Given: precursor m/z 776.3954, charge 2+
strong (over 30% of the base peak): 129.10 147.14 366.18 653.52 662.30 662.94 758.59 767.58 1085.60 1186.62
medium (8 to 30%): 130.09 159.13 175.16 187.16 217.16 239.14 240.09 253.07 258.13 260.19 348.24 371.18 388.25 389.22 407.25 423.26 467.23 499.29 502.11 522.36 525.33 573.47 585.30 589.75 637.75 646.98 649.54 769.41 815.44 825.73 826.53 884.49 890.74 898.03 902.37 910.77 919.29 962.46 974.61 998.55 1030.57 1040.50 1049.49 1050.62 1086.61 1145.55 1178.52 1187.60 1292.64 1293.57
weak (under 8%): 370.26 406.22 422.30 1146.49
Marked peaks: 147.14 y1 | 260.19 y2 | 407.25 y3 | 522.36 y4 | 884.49 y7 | 998.55 y8 | 1085.60 y9 | 1186.62 y10 | 662.30 y11^2 | 366.18 b3 | 467.23 b4 | 815.44 b7 | 902.37 b8 | 1030.57 b9 | 1145.55 b10 | 1292.64 b11 | 646.98 b11^2 | 129.10 y1-H2O | 653.52 y11-H2O^2 | 348.24 b3-H2O | 767.58 prec-H2O^2 | 1086.61 y9+i | 1146.49 b10+i | 1187.60 y10+i
Plausible peptides:
- LDHTSNFSKDFLK (99%)
Formula: C70H106N18O22 | Precursor error: +2.2 ppm | Intensity explained: 51% | Bond coverage: 11 of 12 | Protein match: Protein phosphatase Slingshot homolog 1 (Ssh1, Q76I79) | Location: 897-909 | Organism: Mus musculus | Residues whose order the peaks leave open: L1-D2

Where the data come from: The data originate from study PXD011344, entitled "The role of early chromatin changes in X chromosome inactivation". The analysed material came from Mus musculus. Conditions of this sample: strain: TX1072 female embryonic stem cell line or derived clone; material: embryonic stem cell nuclear extract; extract: anti-FLAG immunoprecipitation, on-bead digest. Enzymatic digestion was performed using trypsin. The mass spectrometer used was Orbitrap Fusion, with HCD as the fragmentation method. Fragments were measured at unit resolution, so match them within 0.5 m/z.